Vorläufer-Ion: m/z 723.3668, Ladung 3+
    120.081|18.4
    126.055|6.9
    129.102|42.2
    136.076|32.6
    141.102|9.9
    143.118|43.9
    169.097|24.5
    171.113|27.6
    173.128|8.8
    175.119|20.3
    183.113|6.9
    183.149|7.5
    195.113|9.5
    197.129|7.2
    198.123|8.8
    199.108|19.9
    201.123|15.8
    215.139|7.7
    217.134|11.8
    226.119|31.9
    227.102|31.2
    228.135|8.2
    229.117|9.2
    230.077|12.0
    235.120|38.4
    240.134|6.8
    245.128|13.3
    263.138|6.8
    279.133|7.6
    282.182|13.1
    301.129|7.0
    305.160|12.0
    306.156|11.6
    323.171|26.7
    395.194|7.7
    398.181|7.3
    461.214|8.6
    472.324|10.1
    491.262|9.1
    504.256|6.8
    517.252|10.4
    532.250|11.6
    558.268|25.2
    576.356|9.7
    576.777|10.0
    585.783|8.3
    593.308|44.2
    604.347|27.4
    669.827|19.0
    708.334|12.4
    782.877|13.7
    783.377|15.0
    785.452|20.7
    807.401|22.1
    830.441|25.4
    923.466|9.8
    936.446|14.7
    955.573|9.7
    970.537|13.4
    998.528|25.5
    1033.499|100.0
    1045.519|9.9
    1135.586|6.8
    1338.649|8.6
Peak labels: y1 at 175.119 | y5 at 593.308 | y6 at 708.334 | y7 at 807.401 | y8 at 936.446 | y9 at 1033.499 | y9(2+) at 517.252 | y10(2+) at 585.783 | y12 at 1338.649 | y12(2+) at 669.827 | y14(2+) at 782.877 | y17(2+) at 923.466 | b2 at 195.113 | b3 at 323.171 | b5 at 491.262 | b6 at 604.347 | b8 at 830.441 | b10 at 998.528 | b11 at 1135.586 | y2-17 at 245.128 | y10-18(2+) at 576.777 | b3-18 at 305.160 | a10 at 970.537 | int. PA-28 at 141.102 | int. PA at 169.097 | int. LS-28 at 173.128 | int. LS-18 at 183.113 | int. PQ-28 at 198.123 | int. PE-28 at 199.108 | int. LS at 201.123 | int. PQ at 226.119 | int. PE at 227.102 | int. EV at 229.117 | int. HP at 235.120 | int. PAL at 282.182 | int. PAH at 306.156 | int. PEPA at 395.194 | int. PEPAH at 532.250 | y14(2+) 13C at 783.377
Possible sequences:
  PPQPALPEPAHPEVDSMLSR (secure, 99%)
Mass error: +2.5 ppm
Backbone bonds with an ion: 12 of 19
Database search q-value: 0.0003
Protein: NAD(+) diphosphatase (AA0117_g2496, A0A177DS68)
Protein positions: 2-21
Observed mass: 2167.079 Da
Residues whose order the peaks leave open: P4-A5, P7-E8, P9-A10, S16-S19

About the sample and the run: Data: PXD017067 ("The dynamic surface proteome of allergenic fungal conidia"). Sample details: organism: Alternaria alternata; material: resting conidia. The proteins had been digested by trypsin. Note that the instrument was Q Exactive.